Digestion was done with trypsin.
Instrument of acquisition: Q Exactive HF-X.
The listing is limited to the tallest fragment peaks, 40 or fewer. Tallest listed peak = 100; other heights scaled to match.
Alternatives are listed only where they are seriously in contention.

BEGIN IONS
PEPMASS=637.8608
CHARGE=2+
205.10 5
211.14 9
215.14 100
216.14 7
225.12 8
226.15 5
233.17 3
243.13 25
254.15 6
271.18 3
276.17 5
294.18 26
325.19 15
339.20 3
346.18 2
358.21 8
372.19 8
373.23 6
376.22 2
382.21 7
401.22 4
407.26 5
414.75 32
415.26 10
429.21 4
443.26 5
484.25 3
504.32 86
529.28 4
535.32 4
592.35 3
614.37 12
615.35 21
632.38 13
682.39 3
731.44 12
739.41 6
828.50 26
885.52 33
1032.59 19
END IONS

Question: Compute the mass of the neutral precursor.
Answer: The calculation (m/z − 1.00728) × 2 returns 1273.707 Da.

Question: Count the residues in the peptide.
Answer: 11 residues long.

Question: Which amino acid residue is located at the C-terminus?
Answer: Lysine [K].

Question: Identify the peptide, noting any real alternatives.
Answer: EIFGPVQPLFK - firm, 99%

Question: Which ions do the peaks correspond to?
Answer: y2 at 294.18; y3 at 407.26; y4 at 504.32; y5 at 632.38; y6 at 731.44; y7 at 828.50; y7²⁺ at 414.75; y8 at 885.52; y8²⁺ at 443.26; y9 at 1032.59; b2 at 243.13; y2-H2O at 276.17; y5-NH3 at 615.35; b2-H2O at 225.12; b3-H2O at 372.19; b4-H2O at 429.21; a2 at 215.14; int GPV at 254.15; int QPL at 339.20; int PLF at 358.21; int GPVQ at 382.21; int FGPV at 401.22; int PVQPL at 535.32; int PVQPLF at 682.39